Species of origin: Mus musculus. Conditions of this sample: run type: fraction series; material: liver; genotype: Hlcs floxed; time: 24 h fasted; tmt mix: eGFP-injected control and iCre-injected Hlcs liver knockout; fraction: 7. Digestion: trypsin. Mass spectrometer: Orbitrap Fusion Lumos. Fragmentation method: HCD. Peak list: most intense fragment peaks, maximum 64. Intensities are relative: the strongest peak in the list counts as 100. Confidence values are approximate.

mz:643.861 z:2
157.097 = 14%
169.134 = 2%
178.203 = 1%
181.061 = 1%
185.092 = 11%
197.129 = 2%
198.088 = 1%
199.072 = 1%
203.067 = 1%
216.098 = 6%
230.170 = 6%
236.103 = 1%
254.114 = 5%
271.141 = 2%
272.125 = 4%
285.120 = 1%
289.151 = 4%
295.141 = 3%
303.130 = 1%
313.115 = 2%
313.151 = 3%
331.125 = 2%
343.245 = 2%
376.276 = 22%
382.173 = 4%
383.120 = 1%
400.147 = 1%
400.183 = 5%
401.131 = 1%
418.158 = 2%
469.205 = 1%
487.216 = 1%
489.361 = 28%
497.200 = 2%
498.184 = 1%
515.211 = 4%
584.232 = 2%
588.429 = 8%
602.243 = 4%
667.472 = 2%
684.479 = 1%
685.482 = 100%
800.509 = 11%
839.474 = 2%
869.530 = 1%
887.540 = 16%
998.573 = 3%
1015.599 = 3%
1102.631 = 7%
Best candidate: SPSQSDPVLK[TMT6plex]
Probability: 99%
Next best: none close
Molecular formula: C53[13C]4H96N13[15N]O19 | Calculated mass: 1285.7081 Da | Matched intensity: 92% | Bonds covered: 8 of 9 | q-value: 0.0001 | Protein: Glyoxalase domain-containing protein 4 (Glod4, Q9CPV4) | Protein positions: 131-140 | Neutral mass: 1285.707 Da | Order not fixed by the main ion series: S1-P2
Peak annotations:
| m/z | ion |
|---|---|
| 157.10 | a2 |
| 169.13 | internal-PV-CO |
| 185.09 | b2 |
| 197.13 | internal-PV |
| 198.09 | internal-SQ-H2O |
| 203.07 | internal-SD |
| 216.10 | internal-SQ |
| 230.17 | whole tag |
| 254.11 | b3-H2O |
| 272.13 | b3 |
| 285.12 | internal-SQS-H2O |
| 295.14 | internal-PSQ-H2O |
| 303.13 | internal-SQS |
| 313.12 | internal-QSD-H2O |
| 313.15 | internal-PSQ |
| 331.13 | internal-QSD |
| 376.28 | y1 |
| 382.17 | b4-H2O |
| 400.18 | b4 |
| 418.16 | internal-SQSD |
| 469.21 | b5-H2O |
| 487.22 | b5 |
| 489.36 | y2 |
| 515.21 | internal-PSQSD |
| 584.23 | b6-H2O |
| 588.43 | y3 |
| 602.24 | b6 |
| 667.47 | y4-H2O |
| 685.48 | y4 |
| 800.51 | y5 |
| 869.53 | y6-H2O |
| 887.54 | y6 |
| 998.57 | y7-NH3 |
| 1015.60 | y7 |
| 1102.63 | y8 |